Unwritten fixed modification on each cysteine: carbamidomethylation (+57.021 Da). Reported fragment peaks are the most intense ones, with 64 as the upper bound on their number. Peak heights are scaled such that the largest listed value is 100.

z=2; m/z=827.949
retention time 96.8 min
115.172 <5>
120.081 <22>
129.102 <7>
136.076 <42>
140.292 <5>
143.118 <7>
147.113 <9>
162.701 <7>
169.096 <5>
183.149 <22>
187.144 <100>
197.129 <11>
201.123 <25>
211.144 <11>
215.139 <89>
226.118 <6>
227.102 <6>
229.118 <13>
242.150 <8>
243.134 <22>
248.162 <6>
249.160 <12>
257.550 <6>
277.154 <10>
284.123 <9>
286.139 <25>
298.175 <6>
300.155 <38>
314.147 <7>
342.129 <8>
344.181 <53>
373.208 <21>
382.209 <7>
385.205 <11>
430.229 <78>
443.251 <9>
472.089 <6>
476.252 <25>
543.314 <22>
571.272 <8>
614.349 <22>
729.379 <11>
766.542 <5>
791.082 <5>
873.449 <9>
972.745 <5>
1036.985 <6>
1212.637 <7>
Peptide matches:
- TLEVVDAVVDAIGPEK [0.99]
Modified residues: none | Formula: C73H123N17O26 | Calculated mass: 1653.8825 Da | Protein: NADPH dehydrogenase 2 (OYE2, Q03558) | Specificity: one end was not made by the enzyme
Fragment ions:
ion	m/z
y1-H2O	129.102
y1	147.113
a2	187.144
b2-H2O	197.129
internal EV-CO	201.123
b2	215.139
internal PE	227.102
internal EV	229.118
internal AIG	242.150
internal LE	243.134
internal GPE	284.123
internal VDA	286.139
internal DAI	300.155
b3	344.181
y3	373.208
internal VVDA	385.205
y4	430.229
b4	443.251
y5	543.314
y6	614.349
y7	729.379
y12	1212.637

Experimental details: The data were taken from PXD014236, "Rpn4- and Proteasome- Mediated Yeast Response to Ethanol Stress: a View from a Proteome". The sample is from Saccharomyces cerevisiae. Baker's yeast strains (wild type, RPN4 deletion, and reduced-proteasome PRE1 promoter mutant) were exposed briefly to ethanol. The proteomes were compared to see how the ubiquitin-proteasome system and Rpn4 shape the ethanol stress response. Sample conditions: medium: YPD. The proteins were cleaved with trypsin. Mass spectrometer used: Q Exactive HF.